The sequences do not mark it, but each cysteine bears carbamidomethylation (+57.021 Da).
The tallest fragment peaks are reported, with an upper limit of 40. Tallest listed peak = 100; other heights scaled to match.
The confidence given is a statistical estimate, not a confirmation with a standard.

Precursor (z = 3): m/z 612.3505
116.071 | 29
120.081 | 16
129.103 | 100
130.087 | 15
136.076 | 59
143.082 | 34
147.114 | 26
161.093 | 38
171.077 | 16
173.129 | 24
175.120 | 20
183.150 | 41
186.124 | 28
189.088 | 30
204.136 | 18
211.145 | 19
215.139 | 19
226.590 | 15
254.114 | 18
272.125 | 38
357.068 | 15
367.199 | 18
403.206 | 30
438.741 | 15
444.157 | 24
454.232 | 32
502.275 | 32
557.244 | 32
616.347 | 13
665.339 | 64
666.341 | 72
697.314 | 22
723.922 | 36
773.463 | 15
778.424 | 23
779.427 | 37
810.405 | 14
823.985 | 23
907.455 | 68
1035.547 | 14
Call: STTVGKLLKPLNSEYGK
ID confidence: firm
Modified residues: none
Formula: C82H139N21O26
Error: +5.3 ppm
Bonds covered: 10 of 16
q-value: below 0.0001
Observed mass: 1834.030 Da
Stretches of unproven order: S1-T2, G5-L8, N12-E14
Marked peaks: {"y1-H2O": 129.10, "y1-NH3": 130.09, "immonium Y": 136.08, "y1": 147.11, "a2": 161.09, "b2-H2O": 171.08, "PL-CO internal": 183.15, "y2-H2O": 186.12, "b2": 189.09, "y2": 204.14, "PL internal": 211.15, "b3-H2O": 272.13, "y3": 367.20, "y8^2": 454.23, "y6": 697.31, "y13^2": 723.92, "y14^2": 773.46, "y7": 810.41, "y15^2": 823.99, "y8": 907.46, "y9": 1035.55}

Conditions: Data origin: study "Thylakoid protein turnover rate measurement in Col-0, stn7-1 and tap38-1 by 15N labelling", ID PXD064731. Species sampled: Arabidopsis thaliana. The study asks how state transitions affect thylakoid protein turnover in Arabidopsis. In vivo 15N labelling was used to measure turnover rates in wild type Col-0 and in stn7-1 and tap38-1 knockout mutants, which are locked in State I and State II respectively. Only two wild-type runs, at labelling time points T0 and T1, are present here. Experimental condition: strain: Col-0; genotype: wild type; treatment: 15N metabolic labelling. For digestion, trypsin was used. Fragmentation was carried out by HCD, with Orbitrap Exploris 240 as the instrument.